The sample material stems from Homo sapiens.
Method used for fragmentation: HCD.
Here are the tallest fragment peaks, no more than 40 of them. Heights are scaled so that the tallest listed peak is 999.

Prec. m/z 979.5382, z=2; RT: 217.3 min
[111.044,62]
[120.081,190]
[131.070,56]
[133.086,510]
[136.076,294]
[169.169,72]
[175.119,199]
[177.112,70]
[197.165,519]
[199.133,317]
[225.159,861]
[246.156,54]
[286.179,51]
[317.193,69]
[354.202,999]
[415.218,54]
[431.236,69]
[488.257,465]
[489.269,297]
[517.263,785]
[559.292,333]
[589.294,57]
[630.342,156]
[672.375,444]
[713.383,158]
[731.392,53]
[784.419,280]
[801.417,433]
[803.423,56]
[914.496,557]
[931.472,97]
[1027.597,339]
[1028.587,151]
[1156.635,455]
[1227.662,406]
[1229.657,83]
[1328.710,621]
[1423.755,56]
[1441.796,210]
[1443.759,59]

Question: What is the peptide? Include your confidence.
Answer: (ac)-VIEYLAAEILELAGNAAR, probability 99%

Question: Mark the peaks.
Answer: y_1 at 175.119, y_2 at 246.156, y_3 at 317.193, y_4 at 431.236, y_5 at 488.257, y_6 at 559.292, y_7 at 672.375, y_8 at 801.417, y_9 at 914.496, y_10 at 1027.597, y_11 at 1156.635, y_12 at 1227.662, b_6 at 731.392, b_8 at 931.472, b_6-H2O at 713.383, b_7-H2O at 784.419, Imm-Y at 136.076

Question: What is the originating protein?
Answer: Core histone macro-H2A.2 (MACROH2A2, Q9P0M6), residues 52 to 69.

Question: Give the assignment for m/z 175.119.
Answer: m/z 175.119 is labelled y_1, which refers to the last residue (R), charge 1+.